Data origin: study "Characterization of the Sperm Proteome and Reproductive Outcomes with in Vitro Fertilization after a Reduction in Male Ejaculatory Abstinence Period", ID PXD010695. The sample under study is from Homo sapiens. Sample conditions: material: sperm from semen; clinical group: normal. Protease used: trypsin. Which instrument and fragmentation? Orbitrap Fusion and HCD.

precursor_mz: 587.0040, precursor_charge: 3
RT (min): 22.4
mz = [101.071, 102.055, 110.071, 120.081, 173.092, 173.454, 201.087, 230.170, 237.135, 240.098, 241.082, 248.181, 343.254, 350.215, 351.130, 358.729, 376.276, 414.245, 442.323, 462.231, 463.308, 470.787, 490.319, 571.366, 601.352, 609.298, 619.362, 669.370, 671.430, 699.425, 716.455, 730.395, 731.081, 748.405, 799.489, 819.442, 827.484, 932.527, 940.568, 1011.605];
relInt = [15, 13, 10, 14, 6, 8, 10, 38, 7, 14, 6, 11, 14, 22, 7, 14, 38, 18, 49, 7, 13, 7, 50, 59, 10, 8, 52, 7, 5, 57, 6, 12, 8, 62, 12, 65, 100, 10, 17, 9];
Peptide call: [TMT6plex]-LVEQQLAEENK[TMT6plex] - 99%
Modifications: a TMT 6/10/11-plex tag on the N-terminus and a TMT 6/10/11-plex tag on K11
Elemental formula: C71[13C]8H133N17[15N]2O25
Calculated monoisotopic mass: 1757.9929 Da
Error: -1.6 ppm
Share of listed intensity explained: 79%
Bond coverage: 10 of 10
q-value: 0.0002
Stretches of unproven order: none
Peaks accounted for:
mz,ion
101.071,imm(Q)
102.055,imm(E)
173.092,int(AE-CO)
201.087,int(AE)
230.170,tag ion
343.254,b_1
376.276,y_1
442.323,b_2
490.319,y_2
571.366,b_3
601.352,y_3-H2O
619.362,y_3
671.430,a_4
699.425,b_4
730.395,y_4-H2O
748.405,y_4
799.489,a_5
819.442,y_5
827.484,b_5
932.527,y_6
940.568,b_6
1011.605,b_7